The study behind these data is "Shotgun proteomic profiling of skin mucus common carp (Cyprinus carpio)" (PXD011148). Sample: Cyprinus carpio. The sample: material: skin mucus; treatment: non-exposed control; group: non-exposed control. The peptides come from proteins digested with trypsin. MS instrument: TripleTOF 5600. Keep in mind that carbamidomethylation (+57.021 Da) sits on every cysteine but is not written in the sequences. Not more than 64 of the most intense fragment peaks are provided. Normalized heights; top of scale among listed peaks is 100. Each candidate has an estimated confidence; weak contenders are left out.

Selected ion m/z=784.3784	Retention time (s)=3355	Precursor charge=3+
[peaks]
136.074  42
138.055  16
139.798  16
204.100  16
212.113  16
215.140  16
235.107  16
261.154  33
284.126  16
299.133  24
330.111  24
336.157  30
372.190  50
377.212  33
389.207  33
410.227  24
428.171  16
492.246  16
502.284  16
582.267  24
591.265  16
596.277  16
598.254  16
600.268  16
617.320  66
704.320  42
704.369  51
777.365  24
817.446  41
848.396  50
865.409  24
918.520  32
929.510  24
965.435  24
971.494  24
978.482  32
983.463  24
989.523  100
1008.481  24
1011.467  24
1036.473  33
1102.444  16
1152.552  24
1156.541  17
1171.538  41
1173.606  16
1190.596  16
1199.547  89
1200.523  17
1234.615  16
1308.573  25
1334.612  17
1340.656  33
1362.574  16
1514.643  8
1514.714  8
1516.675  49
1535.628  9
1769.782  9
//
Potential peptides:
  TSPSARDYSAYYATISDLQNK: very likely
Modified residues: none
Formula: C102H155N27O37
Calculated mass: 2350.1077 Da
Precursor error: +2.4 ppm
Bond coverage: 9 of 20
Residues whose order the peaks leave open: T1-S9, A13-T14, D17-L18, N20-K21
Identified fragments: 136.074 = immonium Y, 215.140 = TI internal, 235.107 = AY internal, 261.154 = y2, 336.157 = YAT internal, 372.190 = y3-NH3, 389.207 = y3, 591.265 = b11-H2O++, 600.268 = b11++, 617.320 = y5, 704.369 = y6, 817.446 = y7, 965.435 = b9, 989.523 = y9, 1036.473 = b10, 1171.538 = a11, 1199.547 = b11, 1362.574 = b12, 1516.675 = b14-H2O